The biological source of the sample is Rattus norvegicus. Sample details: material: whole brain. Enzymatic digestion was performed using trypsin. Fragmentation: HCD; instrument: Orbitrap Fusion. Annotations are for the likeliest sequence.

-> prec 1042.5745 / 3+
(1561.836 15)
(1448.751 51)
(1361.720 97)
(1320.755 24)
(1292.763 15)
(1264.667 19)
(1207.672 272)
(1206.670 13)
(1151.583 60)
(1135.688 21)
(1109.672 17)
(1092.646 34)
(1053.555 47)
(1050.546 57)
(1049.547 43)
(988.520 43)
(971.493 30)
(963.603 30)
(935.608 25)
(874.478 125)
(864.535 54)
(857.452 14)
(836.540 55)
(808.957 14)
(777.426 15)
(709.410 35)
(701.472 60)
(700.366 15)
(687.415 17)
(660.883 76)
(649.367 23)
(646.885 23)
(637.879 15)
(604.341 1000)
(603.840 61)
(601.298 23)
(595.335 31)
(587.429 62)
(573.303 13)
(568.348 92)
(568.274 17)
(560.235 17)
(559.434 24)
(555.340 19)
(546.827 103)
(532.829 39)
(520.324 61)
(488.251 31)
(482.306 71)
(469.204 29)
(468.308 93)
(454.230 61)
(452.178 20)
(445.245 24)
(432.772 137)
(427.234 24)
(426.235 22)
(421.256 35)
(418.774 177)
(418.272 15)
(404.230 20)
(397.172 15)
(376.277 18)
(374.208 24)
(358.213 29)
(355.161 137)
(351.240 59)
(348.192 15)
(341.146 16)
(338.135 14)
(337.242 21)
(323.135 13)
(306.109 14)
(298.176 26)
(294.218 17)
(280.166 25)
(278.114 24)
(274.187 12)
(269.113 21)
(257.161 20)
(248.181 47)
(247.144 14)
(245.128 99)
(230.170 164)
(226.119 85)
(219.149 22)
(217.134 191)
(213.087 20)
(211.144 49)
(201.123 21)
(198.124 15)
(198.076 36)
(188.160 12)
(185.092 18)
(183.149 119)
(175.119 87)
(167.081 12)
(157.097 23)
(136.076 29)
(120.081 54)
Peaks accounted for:
m/z 175.119: y1 +R
m/z 274.187: y2 +V
m/z 421.256: y3 +F
m/z 520.324: y4 +V
m/z 649.367: y5 +E
m/z 777.426: y6 +Q
m/z 874.478: y7 +P
m/z 988.520: y8 +N
m/z 1151.583: y9 +Y
m/z 1264.667: y10 +I
m/z 1361.720: y11 +P
m/z 1448.751: y12 +S
m/z 1561.836: y13 +L
m/z 587.429: b1 +[TMT6plex]-K[TMT6plex]
m/z 294.218: b1^2
m/z 701.472: b2 +N
m/z 351.240: b2^2
m/z 864.535: b3 +Y
m/z 432.772: b3^2
m/z 963.603: b4 +V
m/z 482.306: b4^2
m/z 1092.646: b5 +E
m/z 546.827: b5^2
m/z 1207.672: b6 +D
m/z 604.341: b6^2
m/z 1320.755: b7 +I
m/z 660.883: b7^2
m/z 709.410: b8^2 +P
m/z 257.161: y2-NH3
m/z 404.230: y3-NH3
m/z 857.452: y7-NH3
m/z 971.493: y8-NH3
m/z 595.335: b6-H2O^2
m/z 559.434: a1
m/z 836.540: a3
m/z 935.608: a4
m/z 1292.763: a7
m/z 157.097: internal-SP-CO
m/z 167.081: internal-SP-H2O
m/z 183.149: internal-IP-CO
m/z 185.092: internal-SP
m/z 198.124: internal-PQ-CO
m/z 201.123: internal-LS
m/z 211.144: internal-IP
m/z 217.134: internal-PF-CO
m/z 219.149: internal-VF-CO
m/z 226.119: internal-PQ
m/z 245.128: internal-PF
m/z 247.144: internal-VF
m/z 278.114: internal-NY
m/z 280.166: internal-LSP-H2O
m/z 298.176: internal-LSP
m/z 348.192: internal-FLS
m/z 355.161: internal-PQE
m/z 358.213: internal-IPF
m/z 374.208: internal-PIY
m/z 445.245: internal-PFLS
m/z 454.230: internal-PQEV
m/z 469.204: internal-NPQE
m/z 488.251: internal-PIYN
m/z 601.298: internal-PQEVF
m/z 700.366: internal-PQEVFV
m/z 120.081: imm F
m/z 136.076: imm Y
m/z 230.170: tag ion
Top candidate: [TMT6plex]-K[TMT6plex]NYVEDIPFLSPIYNPQEVFVR
Estimated confidence: 0.99
Formula: C142[13C]8H227N31[15N]2O39
Intensity explained: 79%
Protein: Lysophosphatidic acid phosphatase type 6 (Acp6, F6Q1U6)
Observed mass: 3124.702 Da